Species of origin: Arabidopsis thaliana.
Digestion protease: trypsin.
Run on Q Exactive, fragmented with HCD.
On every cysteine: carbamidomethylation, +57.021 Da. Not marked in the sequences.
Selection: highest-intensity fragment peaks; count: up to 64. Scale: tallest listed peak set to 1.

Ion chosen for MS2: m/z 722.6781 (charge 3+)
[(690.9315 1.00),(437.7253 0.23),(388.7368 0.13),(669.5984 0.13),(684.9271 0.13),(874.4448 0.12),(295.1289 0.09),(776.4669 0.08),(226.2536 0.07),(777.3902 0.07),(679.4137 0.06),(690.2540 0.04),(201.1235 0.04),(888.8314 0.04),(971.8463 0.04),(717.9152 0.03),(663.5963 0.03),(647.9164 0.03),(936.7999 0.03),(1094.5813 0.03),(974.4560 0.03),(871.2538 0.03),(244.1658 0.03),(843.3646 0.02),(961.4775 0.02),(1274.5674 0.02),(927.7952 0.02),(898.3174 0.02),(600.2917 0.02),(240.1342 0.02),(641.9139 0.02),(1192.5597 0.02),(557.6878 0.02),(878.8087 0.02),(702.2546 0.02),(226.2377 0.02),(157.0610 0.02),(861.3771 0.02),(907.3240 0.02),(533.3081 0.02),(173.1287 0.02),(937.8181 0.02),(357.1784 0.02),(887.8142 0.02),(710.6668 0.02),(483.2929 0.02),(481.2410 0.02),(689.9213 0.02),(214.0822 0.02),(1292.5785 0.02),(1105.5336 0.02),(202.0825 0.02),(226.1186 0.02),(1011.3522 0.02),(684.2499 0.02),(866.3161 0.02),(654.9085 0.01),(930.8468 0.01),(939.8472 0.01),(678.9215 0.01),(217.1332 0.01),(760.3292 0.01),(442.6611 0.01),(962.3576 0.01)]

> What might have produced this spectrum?
LSSSPQCTLSGSSPPVGS[Phospho]LPK
How sure: secure

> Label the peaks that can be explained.
* 244.1658 = y2
* 777.3902 = y7
* 874.4448 = y8
* 437.7253 = y8²⁺
* 961.4775 = y9
* 481.2410 = y9²⁺
* 1105.5336 = y11
* 1192.5597 = y12
* 201.1235 = b2
* 760.3292 = b7
* 861.3771 = b8
* 974.4560 = b9
* 1292.5785 = b13
* 483.2929 = y5-H3PO4
* 679.4137 = y7-H3PO4
* 776.4669 = y8-H3PO4
* 388.7368 = y8-H3PO4²⁺
* 1094.5813 = y12-H3PO4
* 357.1784 = b4-H2O
* 843.3646 = b8-H2O
* 1274.5674 = b13-H2O
* 173.1287 = a2

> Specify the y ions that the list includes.
y2, y7, y8, y9, y11 and y12.

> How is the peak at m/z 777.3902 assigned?
The annotation at m/z 777.3902 is y7, which stands for the last 7 residues (PVGSLPK), charge 1+.

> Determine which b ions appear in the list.
b2, b7, b8, b9 and b13.